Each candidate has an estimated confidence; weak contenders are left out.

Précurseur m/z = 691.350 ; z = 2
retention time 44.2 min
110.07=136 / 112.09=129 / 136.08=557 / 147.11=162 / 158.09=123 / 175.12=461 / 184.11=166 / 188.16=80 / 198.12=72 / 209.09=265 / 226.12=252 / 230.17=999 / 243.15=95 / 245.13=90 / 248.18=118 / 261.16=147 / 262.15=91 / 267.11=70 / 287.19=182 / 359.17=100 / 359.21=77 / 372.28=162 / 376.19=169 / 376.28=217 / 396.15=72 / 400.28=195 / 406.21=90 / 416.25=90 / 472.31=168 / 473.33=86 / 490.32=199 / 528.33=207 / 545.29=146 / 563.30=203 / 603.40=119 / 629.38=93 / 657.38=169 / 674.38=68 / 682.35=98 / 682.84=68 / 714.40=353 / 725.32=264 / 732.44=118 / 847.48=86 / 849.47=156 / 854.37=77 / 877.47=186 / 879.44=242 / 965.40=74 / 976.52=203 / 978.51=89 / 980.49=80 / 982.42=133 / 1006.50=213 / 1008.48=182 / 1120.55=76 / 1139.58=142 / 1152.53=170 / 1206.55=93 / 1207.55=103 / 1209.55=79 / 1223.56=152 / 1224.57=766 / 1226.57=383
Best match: [+229.1629]-GLQEGYENSR [very strong]
Modified residues: a TMT 6/10/11-plex tag on the N-terminus
Formula: C55[13C]4H93N16[15N]O21
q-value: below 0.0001
Protein: (E3-independent) E2 ubiquitin-conjugating enzyme (UBE2O, Q9C0C9)
Protein positions: 1089-1098
Measured neutral mass: 1380.685 Da
Order not shown by the fragments: none
Marked peaks:
110.07=136 <none> / 112.09=129 <imm R-NH3> / 136.08=557 <imm Y> / 147.11=162 <none> / 158.09=123 <y1-NH3+> / 175.12=461 <y1+> / 184.11=166 <none> / 188.16=80 <none> / 198.12=72 <none> / 209.09=265 <none> / 226.12=252 <none> / 230.17=999 <intact tag> / 243.15=95 <none> / 245.13=90 <y2-NH3+> / 248.18=118 <none> / 261.16=147 <none> / 262.15=91 <y2+> / 267.11=70 <none> / 287.19=182 <b1+> / 359.17=100 <y3-NH3+> / 359.21=77 <none> / 372.28=162 <a2+> / 376.19=169 <y3+> / 376.28=217 <none> / 396.15=72 <none> / 400.28=195 <b2+> / 406.21=90 <none> / 416.25=90 <none> / 472.31=168 <none> / 473.33=86 <none> / 490.32=199 <none> / 528.33=207 <b3+> / 545.29=146 <none> / 563.30=203 <none> / 603.40=119 <none> / 629.38=93 <a4+> / 657.38=169 <b4+> / 674.38=68 <none> / 682.35=98 <precursor-H2O++> / 682.84=68 <precursor-NH3++> / 714.40=353 <b5+> / 725.32=264 <y6+> / 732.44=118 <none> / 847.48=86 <none> / 849.47=156 <a6+> / 854.37=77 <y7+> / 877.47=186 <b6+> / 879.44=242 <none> / 965.40=74 <y8-NH3+> / 976.52=203 <none> / 978.51=89 <a7+> / 980.49=80 <none> / 982.42=133 <y8+> / 1006.50=213 <b7+> / 1008.48=182 <none> / 1120.55=76 <b8+> / 1139.58=142 <none> / 1152.53=170 <none> / 1206.55=93 <none> / 1207.55=103 <none> / 1209.55=79 <none> / 1223.56=152 <none> / 1224.57=766 <none> / 1226.57=383 <none>

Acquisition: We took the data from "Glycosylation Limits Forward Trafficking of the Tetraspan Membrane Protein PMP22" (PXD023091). Sample origin: Homo sapiens. Experimental condition: strain: HEK293; material: cell lysate; treatment: anti-myc co-immunoprecipitation (PMP22 bait); extract: anti-myc immunoprecipitate; method: TMT 6-plex, MudPIT LC-MS/MS. Proteins were digested with trypsin. Peptide fragmentation: HCD.